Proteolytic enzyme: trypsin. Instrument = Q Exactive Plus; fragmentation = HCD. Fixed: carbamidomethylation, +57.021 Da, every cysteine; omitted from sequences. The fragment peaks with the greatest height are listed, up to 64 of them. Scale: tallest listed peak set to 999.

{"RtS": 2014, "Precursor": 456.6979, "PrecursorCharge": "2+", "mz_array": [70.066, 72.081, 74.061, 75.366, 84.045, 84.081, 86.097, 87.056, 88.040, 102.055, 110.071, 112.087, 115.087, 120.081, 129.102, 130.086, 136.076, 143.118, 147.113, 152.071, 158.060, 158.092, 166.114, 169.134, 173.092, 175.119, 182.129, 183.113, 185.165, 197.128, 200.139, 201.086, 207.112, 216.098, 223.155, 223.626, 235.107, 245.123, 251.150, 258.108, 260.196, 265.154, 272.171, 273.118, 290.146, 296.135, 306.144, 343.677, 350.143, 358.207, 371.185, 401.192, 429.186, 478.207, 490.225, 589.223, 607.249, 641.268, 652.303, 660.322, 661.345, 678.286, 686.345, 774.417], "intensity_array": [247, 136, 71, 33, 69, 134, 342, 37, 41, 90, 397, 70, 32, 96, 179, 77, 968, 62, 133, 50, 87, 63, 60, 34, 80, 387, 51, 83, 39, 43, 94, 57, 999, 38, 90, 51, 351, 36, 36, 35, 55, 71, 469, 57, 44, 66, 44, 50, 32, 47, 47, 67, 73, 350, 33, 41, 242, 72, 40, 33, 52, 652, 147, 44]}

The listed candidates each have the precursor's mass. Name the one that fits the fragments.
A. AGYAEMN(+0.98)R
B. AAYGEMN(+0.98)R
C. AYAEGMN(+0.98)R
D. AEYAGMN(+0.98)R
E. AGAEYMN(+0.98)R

Answer C: AYAEGMN(+0.98)R.

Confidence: 99%
Peak identities: 207.112 [a2] | 136.076 [Imm-Y] | 678.286 [y6] | 175.119 [y1] | 235.107 [b2] | 478.207 [y4] | 607.249 [y5] | 102.055 [Imm-E] | 173.092 [int. AE-CO] | 112.087 [Imm-R-NH3] | 84.045 [Imm-E-H2O] | 158.092 [y1-NH3] | 201.086 [int. AE] | 273.118 [y2-NH3] | 290.146 [y2] | 306.144 [b3] | 258.108 [int. AEG]